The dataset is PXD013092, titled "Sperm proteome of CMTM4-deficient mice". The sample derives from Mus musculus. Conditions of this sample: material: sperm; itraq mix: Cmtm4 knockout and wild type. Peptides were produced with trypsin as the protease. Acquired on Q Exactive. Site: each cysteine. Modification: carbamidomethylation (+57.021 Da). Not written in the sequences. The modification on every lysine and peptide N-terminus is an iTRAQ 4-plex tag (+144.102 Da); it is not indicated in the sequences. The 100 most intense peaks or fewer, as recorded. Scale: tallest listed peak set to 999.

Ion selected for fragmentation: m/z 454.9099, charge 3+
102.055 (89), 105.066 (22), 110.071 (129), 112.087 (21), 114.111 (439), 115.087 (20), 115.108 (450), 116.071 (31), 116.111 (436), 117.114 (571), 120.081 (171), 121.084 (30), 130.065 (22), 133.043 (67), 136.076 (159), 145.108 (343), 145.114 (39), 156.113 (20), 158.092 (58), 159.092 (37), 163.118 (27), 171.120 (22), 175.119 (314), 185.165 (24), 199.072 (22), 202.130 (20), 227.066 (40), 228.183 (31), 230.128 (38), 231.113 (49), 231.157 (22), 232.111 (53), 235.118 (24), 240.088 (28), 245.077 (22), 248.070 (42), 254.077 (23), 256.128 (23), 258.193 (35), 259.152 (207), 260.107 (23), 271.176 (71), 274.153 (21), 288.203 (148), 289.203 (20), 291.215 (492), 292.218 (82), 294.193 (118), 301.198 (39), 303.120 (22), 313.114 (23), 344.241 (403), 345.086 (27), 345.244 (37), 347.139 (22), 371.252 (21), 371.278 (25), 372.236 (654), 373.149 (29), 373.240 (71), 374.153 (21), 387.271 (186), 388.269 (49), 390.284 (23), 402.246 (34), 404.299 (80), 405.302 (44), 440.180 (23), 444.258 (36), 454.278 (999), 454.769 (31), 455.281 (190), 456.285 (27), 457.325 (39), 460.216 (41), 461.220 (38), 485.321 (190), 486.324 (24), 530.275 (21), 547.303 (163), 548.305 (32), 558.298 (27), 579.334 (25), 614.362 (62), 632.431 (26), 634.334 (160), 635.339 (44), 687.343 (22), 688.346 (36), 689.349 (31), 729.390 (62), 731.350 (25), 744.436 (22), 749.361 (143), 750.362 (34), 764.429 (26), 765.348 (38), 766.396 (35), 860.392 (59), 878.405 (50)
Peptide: IQVEDAQM[Oxidation]LR (confidence 60%); IQEVDAQM[Oxidation]LR (confidence 15%); another sequence or form (confidence 25%)
Measured neutral mass: 1361.708 Da
Peaks accounted for under the best match:
102.055  E immonium
112.087  R-NH3 immonium
114.111  reporter
115.108  reporter
116.111  reporter
117.114  reporter
145.108  whole tag
158.092  y1-NH3+
175.119  y1+
258.193  b1+
271.176  y2-NH3+
288.203  y2+
347.139  internal AQM[Oxidation]
457.325  a3+
485.321  b3+
486.324  b3+ isotope
614.362  b4+
634.334  y5+
635.339  y5+ isotope
729.390  b5+
731.350  y6-H2O+
749.361  y6+
750.362  y6+ isotope
860.392  y7-H2O+
878.405  y7+